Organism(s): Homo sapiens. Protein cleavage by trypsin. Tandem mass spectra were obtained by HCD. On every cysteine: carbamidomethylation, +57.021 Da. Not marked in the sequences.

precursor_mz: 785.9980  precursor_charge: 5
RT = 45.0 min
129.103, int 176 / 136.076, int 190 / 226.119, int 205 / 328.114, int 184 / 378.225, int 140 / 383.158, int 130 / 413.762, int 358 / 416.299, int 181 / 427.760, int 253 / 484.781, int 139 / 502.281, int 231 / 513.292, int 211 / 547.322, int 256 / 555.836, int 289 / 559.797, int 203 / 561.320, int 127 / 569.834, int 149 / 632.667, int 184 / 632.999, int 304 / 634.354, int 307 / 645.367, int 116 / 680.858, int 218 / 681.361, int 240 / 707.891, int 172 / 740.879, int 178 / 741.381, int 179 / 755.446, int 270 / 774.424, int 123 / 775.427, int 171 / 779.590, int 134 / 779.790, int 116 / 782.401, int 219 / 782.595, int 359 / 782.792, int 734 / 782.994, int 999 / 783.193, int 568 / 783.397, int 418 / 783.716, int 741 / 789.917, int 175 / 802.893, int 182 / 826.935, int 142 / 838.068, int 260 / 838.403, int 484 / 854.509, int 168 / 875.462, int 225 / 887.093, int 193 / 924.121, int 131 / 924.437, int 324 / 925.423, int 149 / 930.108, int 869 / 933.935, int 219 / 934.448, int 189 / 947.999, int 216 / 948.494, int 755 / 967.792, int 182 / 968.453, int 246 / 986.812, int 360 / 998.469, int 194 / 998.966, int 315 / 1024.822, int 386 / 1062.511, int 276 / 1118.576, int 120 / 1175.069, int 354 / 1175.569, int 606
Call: VRKELEVNGIEFYPQKEFDEDLEDKTENDKIR
Certainty: 0.99
Alternative assignments: -
Modified residues: none
Molecular formula: C172H269N45O60
Theoretical neutral mass: 3924.9381 Da
Error: +3.9 ppm
Intensity explained: 70%
Cleavages seen: 18 of 31
Species: Homo sapiens
Residues whose order the peaks leave open: V1-E6, P14-Q15, F18-D19, E20-D21, L22-E23, T26-E27, N28-D29, K30-R32
Explained peaks: 416.299 -> y3, 645.367 -> y5, 875.462 -> y7, 502.281 -> y8(2+), 1118.576 -> y9, 559.797 -> y9(2+), 680.858 -> y11(2+), 802.893 -> y13(2+), 933.935 -> y15(2+), 998.469 -> y16(2+), 1062.511 -> y17(2+), 1175.069 -> y19(2+), 783.716 -> y19(3+), 838.068 -> y20(3+), 887.093 -> y21(3+), 930.108 -> y22(3+), 967.792 -> y23(3+), 986.812 -> y24(3+), 1024.822 -> y25(3+), 755.446 -> b6, 378.225 -> b6(2+), 854.509 -> b7, 427.760 -> b7(2+), 484.781 -> b8(2+), 513.292 -> b9(2+), 569.834 -> b10(2+), 634.354 -> b11(2+), 707.891 -> b12(2+), 925.423 -> y15-17(2+), 561.320 -> b10-17(2+), 782.401 -> prec-18(5+), 782.595 -> prec-17(5+), 226.119 -> int. PQ, 136.076 -> imm Y, 681.361 -> y11(2+) M+1, 782.792 -> prec-17(5+) M+1, 782.994 -> prec-17(5+) M+2, 783.193 -> prec-17(5+) M+3, 838.403 -> y20(3+) M+1, 998.966 -> y16(2+) M+1, 1175.569 -> y19(2+) M+1